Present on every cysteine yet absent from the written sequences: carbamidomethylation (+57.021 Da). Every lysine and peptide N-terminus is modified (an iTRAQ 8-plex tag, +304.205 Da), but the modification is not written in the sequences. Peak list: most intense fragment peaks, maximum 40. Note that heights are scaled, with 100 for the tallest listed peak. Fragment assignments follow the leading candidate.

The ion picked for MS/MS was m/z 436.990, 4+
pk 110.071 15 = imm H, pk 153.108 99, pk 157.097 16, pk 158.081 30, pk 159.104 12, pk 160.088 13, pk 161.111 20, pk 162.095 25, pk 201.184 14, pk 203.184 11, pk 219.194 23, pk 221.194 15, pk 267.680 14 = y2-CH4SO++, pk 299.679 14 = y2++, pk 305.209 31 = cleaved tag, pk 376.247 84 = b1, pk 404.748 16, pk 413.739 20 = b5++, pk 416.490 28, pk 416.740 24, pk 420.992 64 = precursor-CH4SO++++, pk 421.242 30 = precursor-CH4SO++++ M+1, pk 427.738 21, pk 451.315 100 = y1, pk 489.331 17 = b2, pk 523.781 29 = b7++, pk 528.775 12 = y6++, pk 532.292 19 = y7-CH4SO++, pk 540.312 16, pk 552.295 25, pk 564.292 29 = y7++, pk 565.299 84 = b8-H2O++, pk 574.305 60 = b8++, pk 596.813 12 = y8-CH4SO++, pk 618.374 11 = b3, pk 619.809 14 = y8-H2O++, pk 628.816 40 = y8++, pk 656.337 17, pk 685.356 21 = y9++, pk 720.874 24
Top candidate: ALEAHYGTM(+15.99)K
Confidence in the match: 99%
Modified residues: oxidation on M9 | Elemental formula: C63[13C]14H125N19[15N]2O22S | Matched intensity: 62% | Cleavages seen: 8 of 9

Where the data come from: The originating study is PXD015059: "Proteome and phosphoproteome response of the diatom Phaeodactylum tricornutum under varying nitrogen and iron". In terms of species, the sample is from Phaeodactylum tricornutum. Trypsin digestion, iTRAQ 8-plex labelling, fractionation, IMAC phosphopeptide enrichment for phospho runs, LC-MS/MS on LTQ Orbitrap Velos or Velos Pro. The sample: material: cells. Digestion was done with trypsin. Instrument used: LTQ Orbitrap Velos.